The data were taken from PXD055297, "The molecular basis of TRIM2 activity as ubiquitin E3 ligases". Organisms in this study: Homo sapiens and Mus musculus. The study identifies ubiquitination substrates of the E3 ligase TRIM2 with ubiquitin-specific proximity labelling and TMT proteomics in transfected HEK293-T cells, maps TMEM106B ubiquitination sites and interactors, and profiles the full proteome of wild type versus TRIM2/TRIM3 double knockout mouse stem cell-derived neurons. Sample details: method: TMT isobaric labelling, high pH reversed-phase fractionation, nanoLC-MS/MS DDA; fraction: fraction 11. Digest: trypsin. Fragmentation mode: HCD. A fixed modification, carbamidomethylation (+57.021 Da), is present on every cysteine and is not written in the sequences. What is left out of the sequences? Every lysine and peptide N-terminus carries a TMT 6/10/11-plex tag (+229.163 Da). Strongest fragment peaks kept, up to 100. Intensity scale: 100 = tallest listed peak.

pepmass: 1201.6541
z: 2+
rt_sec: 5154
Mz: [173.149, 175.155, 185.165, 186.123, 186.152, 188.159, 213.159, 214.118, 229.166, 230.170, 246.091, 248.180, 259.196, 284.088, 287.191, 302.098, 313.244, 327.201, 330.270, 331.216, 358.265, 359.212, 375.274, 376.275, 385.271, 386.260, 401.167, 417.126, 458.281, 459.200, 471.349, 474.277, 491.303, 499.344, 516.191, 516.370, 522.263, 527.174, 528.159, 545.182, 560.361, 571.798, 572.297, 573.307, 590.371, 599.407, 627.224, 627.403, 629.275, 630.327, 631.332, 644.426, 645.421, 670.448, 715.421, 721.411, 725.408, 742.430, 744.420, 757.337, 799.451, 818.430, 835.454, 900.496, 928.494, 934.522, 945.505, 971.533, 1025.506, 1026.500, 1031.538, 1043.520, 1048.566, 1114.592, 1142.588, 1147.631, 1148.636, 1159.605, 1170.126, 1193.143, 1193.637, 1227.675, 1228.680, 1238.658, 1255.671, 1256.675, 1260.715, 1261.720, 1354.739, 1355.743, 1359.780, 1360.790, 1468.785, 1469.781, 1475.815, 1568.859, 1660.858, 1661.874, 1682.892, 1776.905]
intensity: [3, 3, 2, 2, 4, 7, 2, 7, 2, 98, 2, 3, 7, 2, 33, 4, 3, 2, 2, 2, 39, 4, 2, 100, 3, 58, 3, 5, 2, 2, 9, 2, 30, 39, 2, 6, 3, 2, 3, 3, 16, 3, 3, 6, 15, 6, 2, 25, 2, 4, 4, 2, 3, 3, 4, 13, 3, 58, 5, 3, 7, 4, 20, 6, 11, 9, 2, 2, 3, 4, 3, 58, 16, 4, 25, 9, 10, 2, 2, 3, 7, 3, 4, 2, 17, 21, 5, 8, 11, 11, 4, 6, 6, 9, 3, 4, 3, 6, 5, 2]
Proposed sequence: GVLQDGEDVLVNVNMVDK
ID confidence: secure, 99%
Mods: only the fixed ones
Calculated mass: 2401.2929 Da
Mass error: +0.3 ppm
Cleavages seen: 17 of 17
Protein match: U4/U6.U5 tri-snRNP-associated protein 1 (Sart1, Q9Z315)
Protein positions: 280-297
Residues the ladder does not order: none
Fragment assignments: 376.275 y1 +K, 491.303 y2 +D, 590.371 y3 +V, 721.411 y4 +M, 835.454 y5 +N, 934.522 y6 +V, 1048.566 y7 +N, 1147.631 y8 +V, 1260.715 y9 +L, 1359.780 y10 +V, 287.191 b1 +G, 386.260 b2 +V, 499.344 b3 +L, 627.403 b4 +Q, 742.430 b5 +D, 799.451 b6 +G, 928.494 b7 +E, 1043.520 b8 +D, 1142.588 b9 +V, 1255.671 b10 +L, 1354.739 b11 +V, 1468.785 b12 +N, 474.277 y2-17, 818.430 y5-17, 1031.538 y7-17, 725.408 b5-17, 1025.506 b8-18, 1026.500 b8-17, 259.196 a1, 358.265 a2, 471.349 a3, 599.407 a4, 900.496 a7, 1114.592 a9, 1227.675 a10, 1193.143 p-17^2, 185.165 VL-28 internal, 186.123 VN-28 internal, 213.159 VL internal, 214.118 VN internal, 246.091 NM internal, 284.088 DGE-18 internal, 302.098 DGE internal, 327.201 LVN internal, 401.167 GEDV internal, 417.126 DGED internal, 459.200 NVNM internal, 230.170 intact tag, 1148.636 y8 13C, 1193.637 p-17^2 13C, 1228.680 a10 13C, 1256.675 b10 13C, 1355.743 b11 13C, 1360.790 y10 13C, 1469.781 b12 13C